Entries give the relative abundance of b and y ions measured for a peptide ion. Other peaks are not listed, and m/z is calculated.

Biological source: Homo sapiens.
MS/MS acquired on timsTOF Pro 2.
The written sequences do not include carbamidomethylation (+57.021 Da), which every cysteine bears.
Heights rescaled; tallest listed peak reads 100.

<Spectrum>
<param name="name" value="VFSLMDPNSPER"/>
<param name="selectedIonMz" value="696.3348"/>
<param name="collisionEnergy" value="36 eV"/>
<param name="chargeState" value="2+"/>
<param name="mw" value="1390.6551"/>
<mzs>247.14 334.18 401.21 447.26 488.25 578.30 602.29 693.33 699.34 814.37 945.41 1058.49 1145.53 1292.59</mzs>
<intensities>29 23 12 19 31 15 7 11 100 70 56 21 27 14</intensities>
<assignment>"b2" "b3" "y3" "b4" "y4" "b5" "y5" "b6" "y6" "y7" "y8" "y9" "y10" "y11"</assignment>
</Spectrum>

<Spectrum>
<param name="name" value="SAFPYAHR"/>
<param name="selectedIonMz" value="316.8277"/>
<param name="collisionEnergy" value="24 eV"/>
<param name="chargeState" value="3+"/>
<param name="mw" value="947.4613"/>
<mzs>312.18 322.17 383.21 546.28 643.33</mzs>
<intensities>34 67 70 100 54</intensities>
<assignment>"y2" "y5²⁺" "y3" "y4" "y5"</assignment>
</Spectrum>

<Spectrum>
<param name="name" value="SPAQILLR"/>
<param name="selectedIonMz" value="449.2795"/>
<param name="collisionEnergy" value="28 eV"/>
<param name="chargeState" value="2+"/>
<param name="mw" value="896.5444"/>
<mzs>288.20 384.19 401.29 514.37 642.43 713.47 810.52</mzs>
<intensities>17 22 10 31 43 100 19</intensities>
<assignment>"y2" "b4" "y3" "y4" "y5" "y6" "y7"</assignment>
</Spectrum>

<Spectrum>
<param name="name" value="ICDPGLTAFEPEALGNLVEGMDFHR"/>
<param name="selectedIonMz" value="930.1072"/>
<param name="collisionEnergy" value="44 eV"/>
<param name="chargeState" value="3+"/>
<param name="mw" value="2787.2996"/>
<mzs>274.12 389.15 459.25 495.73 543.22 552.27 574.27 609.29 637.80 656.31 705.31 729.86 757.35 762.34 828.39 842.91 891.38 907.43 975.46 980.96 990.45 1016.48 1067.01 1103.53 1104.50 1123.55 1152.06 1200.59 1201.56 1217.57 1258.10 1274.59 1307.60 1330.60 1338.12 1387.68 1401.64 1458.72 1685.78</mzs>
<intensities>64 44 35 37 33 36 65 61 54 47 21 39 23 100 25 56 61 59 43 65 18 50 96 28 25 29 26 52 45 31 39 37 37 25 26 41 37 29 21</intensities>
<assignment>"b2" "b3" "y3" "y8²⁺" "b5" "y9²⁺" "y4" "y10²⁺" "y11²⁺" "b6" "y5" "y13²⁺" "b7" "y6" "b8" "y15²⁺" "y7" "y16²⁺" "b9" "y17²⁺" "y8" "y18²⁺" "y19²⁺" "y9" "b10" "y20²⁺" "y21²⁺" "y22²⁺" "b11" "y10" "y23²⁺" "y11" "b24²⁺" "b12" "y24²⁺" "y12" "b13" "y13" "b16"</assignment>
</Spectrum>

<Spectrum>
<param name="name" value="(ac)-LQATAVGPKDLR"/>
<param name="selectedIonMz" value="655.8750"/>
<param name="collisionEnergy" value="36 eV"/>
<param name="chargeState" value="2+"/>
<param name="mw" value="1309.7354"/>
<mzs>288.20 355.20 456.25 531.32 685.40 780.43 956.55</mzs>
<intensities>100 88 31 74 46 75 60</intensities>
<assignment>"y2" "b3" "b4" "y4" "y6" "b8" "y9"</assignment>
</Spectrum>

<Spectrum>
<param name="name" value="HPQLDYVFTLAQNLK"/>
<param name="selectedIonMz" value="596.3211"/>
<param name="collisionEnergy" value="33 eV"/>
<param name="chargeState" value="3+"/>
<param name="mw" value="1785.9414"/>
<mzs>238.63 363.18 374.24 427.21 476.26 502.30 517.31 573.34 591.29 643.33 686.42 754.35 787.47 825.45 853.42 934.54 1000.49 1101.54</mzs>
<intensities>30 19 14 37 10 33 12 100 50 20 18 67 32 11 33 20 12 5</intensities>
<assignment>"b4²⁺" "b3" "y3" "b7²⁺" "b4" "y4" "y9²⁺" "y5" "b5" "b11²⁺" "y6" "b6" "y7" "y14²⁺" "b7" "y8" "b8" "b9"</assignment>
</Spectrum>

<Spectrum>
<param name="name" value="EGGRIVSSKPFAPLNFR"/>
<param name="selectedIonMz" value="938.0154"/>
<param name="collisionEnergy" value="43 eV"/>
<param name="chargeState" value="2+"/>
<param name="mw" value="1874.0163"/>
<mzs>549.31 864.47 914.51 961.53 1011.56 1158.63 1326.72</mzs>
<intensities>100 60 72 52 73 33 41</intensities>
<assignment>"y4" "y7" "b9" "y8" "b10" "b11" "b13"</assignment>
</Spectrum>

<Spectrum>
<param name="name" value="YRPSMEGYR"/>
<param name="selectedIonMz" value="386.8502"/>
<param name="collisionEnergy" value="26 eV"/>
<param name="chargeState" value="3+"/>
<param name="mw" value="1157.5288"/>
<mzs>252.63 320.17 338.18 371.66 395.20 417.22 498.24 504.26 524.25 635.30 742.32</mzs>
<intensities>96 55 53 27 100 6 81 9 51 59 41</intensities>
<assignment>"b4²⁺" "b2" "y2" "y6²⁺" "y3" "b3" "y8²⁺" "b4" "y4" "b5" "y6"</assignment>
</Spectrum>

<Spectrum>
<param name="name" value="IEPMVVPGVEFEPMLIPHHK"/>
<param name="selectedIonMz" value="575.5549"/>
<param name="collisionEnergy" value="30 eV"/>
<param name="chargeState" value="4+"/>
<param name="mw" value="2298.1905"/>
<mzs>316.19 340.19 471.23 486.78 518.28 570.30 631.37 669.36 689.35 744.45 767.40 815.92 823.44 875.49 914.99 972.54 1051.55 1101.59 1248.66</mzs>
<intensities>88 39 46 80 75 45 36 26 100 26 25 98 28 11 49 38 19 25 34</intensities>
<assignment>"y5²⁺" "b3" "b4" "y8²⁺" "y4" "b5" "y5" "b6" "y11²⁺" "y6" "y13²⁺" "y14²⁺" "b8" "y7" "y16²⁺" "y8" "b10" "y9" "y10"</assignment>
</Spectrum>

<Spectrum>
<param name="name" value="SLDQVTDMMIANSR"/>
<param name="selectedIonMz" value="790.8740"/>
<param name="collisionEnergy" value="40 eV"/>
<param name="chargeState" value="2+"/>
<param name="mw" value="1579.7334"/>
<mzs>316.15 376.19 444.21 447.23 543.28 560.32 644.33 691.36 759.35 822.40 890.39 937.42 1021.43 1038.47 1134.52 1137.54 1380.62</mzs>
<intensities>55 65 51 84 50 44 40 38 14 82 20 79 48 100 40 45 71</intensities>
<assignment>"b3" "y3" "b4" "y4" "b5" "y5" "b6" "y6" "b7" "y7" "b8" "y8" "b9" "y9" "b10" "y10" "y12"</assignment>
</Spectrum>

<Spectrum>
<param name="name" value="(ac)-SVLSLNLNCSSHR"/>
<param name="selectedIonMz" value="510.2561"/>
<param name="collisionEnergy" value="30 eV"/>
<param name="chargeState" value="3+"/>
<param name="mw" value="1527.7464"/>
<mzs>380.66 399.21 437.20 486.24 494.22 550.77 594.28 650.82 700.36 760.32 873.40 1217.58</mzs>
<intensities>69 61 89 84 34 58 100 47 59 52 49 32</intensities>
<assignment>"y6²⁺" "y3" "y7²⁺" "y4" "y8²⁺" "y9²⁺" "y10²⁺" "y11²⁺" "y12²⁺" "y6" "y7" "b11"</assignment>
</Spectrum>

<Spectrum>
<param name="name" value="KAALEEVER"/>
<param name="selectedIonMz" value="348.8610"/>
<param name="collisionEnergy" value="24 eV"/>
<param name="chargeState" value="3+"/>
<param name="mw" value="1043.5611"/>
<mzs>304.16 384.26 403.23 532.27 642.35 661.32</mzs>
<intensities>71 100 92 58 62 43</intensities>
<assignment>"y2" "b4" "y3" "y4" "b6" "y5"</assignment>
</Spectrum>